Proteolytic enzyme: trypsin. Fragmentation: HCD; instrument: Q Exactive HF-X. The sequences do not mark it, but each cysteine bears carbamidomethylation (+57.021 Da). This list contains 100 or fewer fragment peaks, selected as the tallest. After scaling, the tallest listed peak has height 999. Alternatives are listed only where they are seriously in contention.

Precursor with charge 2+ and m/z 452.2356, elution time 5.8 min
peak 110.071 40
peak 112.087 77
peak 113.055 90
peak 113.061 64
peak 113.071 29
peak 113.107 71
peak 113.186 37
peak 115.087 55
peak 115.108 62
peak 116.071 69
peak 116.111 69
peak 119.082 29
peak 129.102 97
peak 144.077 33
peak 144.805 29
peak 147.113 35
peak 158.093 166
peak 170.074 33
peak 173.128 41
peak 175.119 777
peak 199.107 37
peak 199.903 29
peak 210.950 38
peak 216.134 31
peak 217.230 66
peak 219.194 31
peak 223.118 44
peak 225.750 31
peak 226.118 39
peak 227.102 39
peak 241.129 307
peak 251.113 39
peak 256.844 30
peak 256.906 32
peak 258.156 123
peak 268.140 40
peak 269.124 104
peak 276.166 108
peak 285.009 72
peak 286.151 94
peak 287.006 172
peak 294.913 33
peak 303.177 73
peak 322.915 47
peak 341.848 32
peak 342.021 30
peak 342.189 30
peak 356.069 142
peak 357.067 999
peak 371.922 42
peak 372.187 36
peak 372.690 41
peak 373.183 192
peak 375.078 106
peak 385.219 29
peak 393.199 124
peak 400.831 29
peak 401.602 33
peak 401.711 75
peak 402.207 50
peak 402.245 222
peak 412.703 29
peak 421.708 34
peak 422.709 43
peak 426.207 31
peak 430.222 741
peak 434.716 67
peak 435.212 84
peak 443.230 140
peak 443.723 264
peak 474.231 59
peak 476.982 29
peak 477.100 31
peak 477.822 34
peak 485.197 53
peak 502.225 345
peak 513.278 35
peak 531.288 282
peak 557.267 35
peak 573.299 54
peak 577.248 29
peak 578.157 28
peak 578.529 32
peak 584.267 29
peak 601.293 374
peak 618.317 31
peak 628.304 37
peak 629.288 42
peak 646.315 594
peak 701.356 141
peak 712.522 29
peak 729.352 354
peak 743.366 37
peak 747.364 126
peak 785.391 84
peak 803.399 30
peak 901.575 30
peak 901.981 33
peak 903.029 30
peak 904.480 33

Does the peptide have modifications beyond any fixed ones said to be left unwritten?
No.

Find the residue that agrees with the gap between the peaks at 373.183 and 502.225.
Observed difference: 129.042. Matching residue: glutamate (E). Residue mass: 129.043.

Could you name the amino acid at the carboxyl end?
Arginine, R.

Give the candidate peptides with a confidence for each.
TRDEVQR 99%

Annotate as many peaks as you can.
R-NH3 immonium (112.09), y1-NH3 (158.09), y1 (175.12), b2-NH3 (241.13), b2 (258.16), y2-NH3 (286.15), y2 (303.18), b3 (373.18), y3-NH3 (385.22), y6-NH3²⁺ (393.20), y6²⁺ (401.71), y3 (402.25), p-H2O²⁺ (443.23), p-NH3²⁺ (443.72), a4 (474.23), b4-NH3 (485.20), b4 (502.23), y4-H2O (513.28), y4 (531.29), a5 (573.30), b5-NH3 (584.27), b5 (601.29), y5-H2O (628.30), y5-NH3 (629.29), y5 (646.32), a6 (701.36), b6 (729.35), y6-NH3 (785.39)

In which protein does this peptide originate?
Pyruvate dehydrogenase E1 component subunit alpha (A0A0F7SLV6), residues 317 to 323.

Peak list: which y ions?
y1, y2, y3, y4, y5 and y6.

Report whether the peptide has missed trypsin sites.
Cleavage was missed after R2, for a total of 1.